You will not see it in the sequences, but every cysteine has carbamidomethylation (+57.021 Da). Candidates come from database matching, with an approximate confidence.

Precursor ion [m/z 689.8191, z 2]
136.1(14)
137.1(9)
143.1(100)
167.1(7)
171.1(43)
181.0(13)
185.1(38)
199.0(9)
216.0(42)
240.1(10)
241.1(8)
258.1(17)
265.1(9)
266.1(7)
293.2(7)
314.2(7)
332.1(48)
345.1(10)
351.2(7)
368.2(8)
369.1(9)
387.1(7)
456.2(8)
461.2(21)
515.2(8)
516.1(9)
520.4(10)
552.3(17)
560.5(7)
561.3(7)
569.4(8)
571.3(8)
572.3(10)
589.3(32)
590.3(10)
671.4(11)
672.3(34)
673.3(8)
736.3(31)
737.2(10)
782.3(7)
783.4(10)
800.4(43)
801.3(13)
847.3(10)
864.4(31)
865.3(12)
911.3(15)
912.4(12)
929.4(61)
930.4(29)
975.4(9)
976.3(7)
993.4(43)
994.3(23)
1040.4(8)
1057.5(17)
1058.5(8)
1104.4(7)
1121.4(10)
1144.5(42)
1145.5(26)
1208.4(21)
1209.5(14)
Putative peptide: GISQEQM[Oxidation]QEFR[Label:13C(6)15N(4)] - 0.99
Modifications: oxidation on M7 and a heavy SILAC label on R11 | Formula: C50[13C]6H89N13[15N]4O21S | Calculated monoisotopic mass: 1377.6222 Da | Mass error: +1.0 ppm | Protein match: Alpha-actinin-4 (ACTN4, O43707) | Observed mass: 1377.624 Da | Order taken from the database: G1-I2
Annotation: 143.1 (a(2)) | 167.1 (y(1)-H2O) | 171.1 (b(2)) | 185.1 (y(1)) | 240.1 (b(3)-H2O) | 258.1 (b(3)) | 314.2 (y(2)-H2O) | 332.1 (y(2)) | 368.2 (b(4)-H2O) | 369.1 (b(4)-NH3 or y(5) 2+) | 461.2 (y(3)) | 515.2 (b(5)) | 552.3 (y(8)-H2O 2+) | 561.3 (y(8) 2+) | 571.3 (y(4)-H2O) | 589.3 (y(4)) | 590.3 (y(4) isotope) | 736.3 (y(5)) | 737.2 (y(5) isotope) | 847.3 (y(6)-NH3) | 864.4 (y(6)) | 865.3 (y(6) isotope) | 975.4 (y(7)-H2O) | 993.4 (y(7)) | 994.3 (y(7) isotope) | 1104.4 (y(8)-NH3) | 1121.4 (y(8)) | 1208.4 (y(9)) | 1209.5 (y(9) isotope)

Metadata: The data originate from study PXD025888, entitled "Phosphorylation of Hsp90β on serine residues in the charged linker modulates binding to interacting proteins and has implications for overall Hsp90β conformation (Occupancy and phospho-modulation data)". The sample was prepared from Homo sapiens. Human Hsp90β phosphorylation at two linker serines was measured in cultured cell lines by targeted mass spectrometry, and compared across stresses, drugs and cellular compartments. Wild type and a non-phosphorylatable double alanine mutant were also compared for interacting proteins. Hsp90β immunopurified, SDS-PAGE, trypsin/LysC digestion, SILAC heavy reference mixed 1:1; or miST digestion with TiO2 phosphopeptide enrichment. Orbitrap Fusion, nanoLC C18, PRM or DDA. The mass spectrometer was Orbitrap Fusion. Fragment tolerance: 0.5 m/z.